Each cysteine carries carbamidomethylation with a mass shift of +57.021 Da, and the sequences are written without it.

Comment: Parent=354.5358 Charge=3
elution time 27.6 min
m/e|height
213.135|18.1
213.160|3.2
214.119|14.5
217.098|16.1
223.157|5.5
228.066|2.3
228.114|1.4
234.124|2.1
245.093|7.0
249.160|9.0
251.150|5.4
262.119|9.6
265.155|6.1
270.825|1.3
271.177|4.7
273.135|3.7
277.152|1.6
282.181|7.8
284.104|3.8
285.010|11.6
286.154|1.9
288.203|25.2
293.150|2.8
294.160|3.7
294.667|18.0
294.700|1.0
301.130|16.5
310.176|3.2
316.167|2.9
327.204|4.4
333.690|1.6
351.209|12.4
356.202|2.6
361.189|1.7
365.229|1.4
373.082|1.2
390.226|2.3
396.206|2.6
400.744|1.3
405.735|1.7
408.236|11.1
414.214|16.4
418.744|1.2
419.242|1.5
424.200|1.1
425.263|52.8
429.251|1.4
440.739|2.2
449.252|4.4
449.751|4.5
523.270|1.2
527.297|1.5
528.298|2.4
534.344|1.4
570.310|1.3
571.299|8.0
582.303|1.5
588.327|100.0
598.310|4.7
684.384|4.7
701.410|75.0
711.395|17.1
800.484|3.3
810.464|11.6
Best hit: FNVLYHIR - 0.99
Molecular formula: C51H76N14O11
Precursor error: +3.5 ppm
Intensity explained: 76%
Cleavages seen: 5 of 7
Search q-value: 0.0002
Protein: Uncharacterized protein LOC128201735 (LOC128201735, A0ABM3MVY1)
Location: 121-128
Neutral mass: 1060.586 Da
Annotation:
y3^2: 213.135
int(VL): 213.160
int(NV): 214.119
int(HI-28): 223.157
a2: 234.124
b2-17: 245.093
int(HI): 251.150
b2: 262.119
y2-17: 271.177
int(YH-28): 273.135
y4-17^2: 286.154
y2: 288.203
y4^2: 294.667
int(YH): 301.130
int(NVL): 327.204
y5^2: 351.209
b3: 361.189
y6^2: 400.744
y3-17: 408.236
int(LYH): 414.214
y3: 425.263
y7-17^2: 449.252
y7-17^2 13C: 449.751
int(LYHI): 527.297
y4-17: 571.299
y4: 588.327
y5-17: 684.384
y5: 701.410
y6: 800.484

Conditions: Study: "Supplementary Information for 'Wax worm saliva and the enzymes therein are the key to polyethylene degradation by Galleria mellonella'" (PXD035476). Sample species: Galleria mellonella. The study asks whether wax worm (Galleria mellonella larva) saliva and its enzymes oxidize and depolymerize polyethylene. Saliva proteins were profiled by shotgun proteomics, and fractions from size exclusion and ion exchange chromatography were analysed to narrow down candidate oxidases. Experimental condition: material: saliva; time: larva; medium: beeswax. Proteins were digested with trypsin. The instrument in this experiment was Q Exactive HF.